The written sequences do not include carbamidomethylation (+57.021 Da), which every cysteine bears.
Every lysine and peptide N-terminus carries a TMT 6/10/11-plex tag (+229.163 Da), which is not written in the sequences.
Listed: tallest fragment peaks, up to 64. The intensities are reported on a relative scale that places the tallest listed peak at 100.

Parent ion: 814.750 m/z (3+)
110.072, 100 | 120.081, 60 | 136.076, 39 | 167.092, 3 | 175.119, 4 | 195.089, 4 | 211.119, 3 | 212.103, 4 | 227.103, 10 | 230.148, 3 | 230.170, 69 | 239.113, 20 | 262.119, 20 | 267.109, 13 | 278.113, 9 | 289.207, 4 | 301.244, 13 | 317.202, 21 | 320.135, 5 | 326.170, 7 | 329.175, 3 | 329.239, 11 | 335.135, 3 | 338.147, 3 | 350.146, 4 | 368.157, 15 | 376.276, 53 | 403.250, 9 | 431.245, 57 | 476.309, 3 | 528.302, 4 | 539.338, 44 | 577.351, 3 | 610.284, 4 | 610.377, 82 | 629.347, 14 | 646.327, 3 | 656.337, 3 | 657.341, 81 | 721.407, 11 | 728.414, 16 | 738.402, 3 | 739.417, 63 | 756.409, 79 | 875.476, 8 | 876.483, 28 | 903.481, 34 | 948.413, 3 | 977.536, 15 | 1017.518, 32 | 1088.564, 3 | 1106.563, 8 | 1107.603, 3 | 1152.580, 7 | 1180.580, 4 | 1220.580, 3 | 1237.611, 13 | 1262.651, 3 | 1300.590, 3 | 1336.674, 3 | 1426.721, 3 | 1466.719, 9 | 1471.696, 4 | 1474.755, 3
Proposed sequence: SNPEVFNYGVETHEAYK, probability 0.99
Modifications: only the fixed ones; Chemical formula: C105[13C]8H166N24[15N]2O34; Bonds covered: 16 of 16; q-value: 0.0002; Source protein: Ribosyldihydronicotinamide dehydrogenase [quinone] (NQO2, P16083); Location: 61-77; Species: Homo sapiens; Precursor neutral mass: 2441.228 Da; Order not fixed by the main ion series: none
Matched peaks:
- 110.072: immonium H
- 120.081: immonium F
- 136.076: immonium Y
- 211.119: int(TH-CO)
- 212.103: int(NP)
- 227.103: int(PE)
- 230.170: tag ion
- 239.113: int(TH)
- 262.119: int(FN)
- 267.109: int(HE)
- 278.113: int(NY)
- 289.207: a(1)
- 317.202: b(1)
- 320.135: int(HEA-H2O)
- 326.170: int(PEV)
- 335.135: int(NYG)
- 338.147: int(HEA)
- 350.146: int(ETH-H2O)
- 368.157: int(ETH)
- 376.276: y(1)
- 403.250: a(2)
- 431.245: b(2)
- 528.302: b(3)
- 539.338: y(2)
- 610.377: y(3)
- 629.347: a(4)
- 657.341: b(4)
- 721.407: y(4)-H2O
- 728.414: a(5)
- 738.402: b(5)-H2O
- 739.417: y(4)
- 756.409: b(5)
- 876.483: y(5)
- 903.481: b(6)
- 977.536: y(6)
- 1017.518: b(7)
- 1088.564: y(7)-H2O
- 1106.563: y(7)
- 1180.580: b(8)
- 1220.580: b(9)-NH3
- 1237.611: b(9)
- 1262.651: y(9)
- 1336.674: b(10)

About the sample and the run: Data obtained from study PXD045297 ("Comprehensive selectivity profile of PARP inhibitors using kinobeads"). The sample was sourced from Homo sapiens. Recorded for this sample: material: lysate mix of HEK293, K-562, HepG2 cells and placenta; method: kinobeads pull-down, TMT labelled. For digestion, trypsin was used.